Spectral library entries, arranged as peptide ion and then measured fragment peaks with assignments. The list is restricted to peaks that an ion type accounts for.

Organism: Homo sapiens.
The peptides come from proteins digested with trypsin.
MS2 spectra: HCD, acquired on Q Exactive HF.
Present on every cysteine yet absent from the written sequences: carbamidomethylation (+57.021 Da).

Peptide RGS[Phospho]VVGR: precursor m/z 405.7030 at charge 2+
112.087	11	immonium R-NH3
158.093	11	y1-NH3
175.119	22	y1
214.130	13	b2
215.114	13	y2-NH3
232.141	20	y2
283.152	22	b3-H3PO4
331.209	10	y3
356.715	999	p-H3PO4^2
382.220	14	b4-H3PO4
397.189	15	p-NH3^2
430.278	26	y4
481.289	15	b5-H3PO4
499.299	11	y5-H3PO4
538.310	14	b6-H3PO4
556.321	21	y6-H3PO4
579.267	10	b5
Probability correct: 99%